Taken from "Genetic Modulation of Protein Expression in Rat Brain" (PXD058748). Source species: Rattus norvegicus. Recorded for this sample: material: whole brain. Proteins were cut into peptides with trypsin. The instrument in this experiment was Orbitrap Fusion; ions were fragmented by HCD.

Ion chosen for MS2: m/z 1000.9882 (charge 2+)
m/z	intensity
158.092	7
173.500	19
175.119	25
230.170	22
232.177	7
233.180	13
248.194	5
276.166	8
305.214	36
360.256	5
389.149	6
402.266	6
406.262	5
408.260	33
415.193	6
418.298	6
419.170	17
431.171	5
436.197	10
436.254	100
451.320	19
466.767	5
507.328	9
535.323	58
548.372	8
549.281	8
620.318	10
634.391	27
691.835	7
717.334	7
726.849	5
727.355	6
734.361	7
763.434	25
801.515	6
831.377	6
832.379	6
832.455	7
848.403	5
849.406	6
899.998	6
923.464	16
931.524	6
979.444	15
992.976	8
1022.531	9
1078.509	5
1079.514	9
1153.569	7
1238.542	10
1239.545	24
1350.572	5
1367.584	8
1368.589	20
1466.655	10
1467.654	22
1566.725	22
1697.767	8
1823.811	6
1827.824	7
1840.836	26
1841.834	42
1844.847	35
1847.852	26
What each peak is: 175.119 y1; 276.166 y2; 436.197 y3; 549.281 y4; 620.318 y5; 734.361 y6; 848.403 y7; 979.444 y8; 1078.509 y9; 1238.542 y10; 1367.584 y11; 1466.655 y12; 436.254 b1; 535.323 b2; 634.391 b3; 763.434 b4; 923.464 b5; 1022.531 b6; 1153.569 b7; 158.092 y1-NH3; 419.170 y3-NH3; 717.334 y6-NH3; 831.377 y7-NH3; 408.260 a1; 507.328 a2; 389.149 internal VEC[Carbamidomethyl]; 431.171 internal MNNA; 305.214 tag ion
Matches:
1) [TMTpro]-MVVEC[Carbamidomethyl]VMNNAIC[Carbamidomethyl]TR (0.99)
PTMs: a TMTpro tag on the N-terminus, carbamidomethylation on C5 and carbamidomethylation on C12
Precursor mass error: -0.9 ppm
Intensity explained: 53%
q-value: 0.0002
Protein: Fatty acid-binding protein 5 (Fabp5, P55053)
Protein positions: 116-129
Neutral mass: 1999.962 Da
Order not fixed by the main ion series: none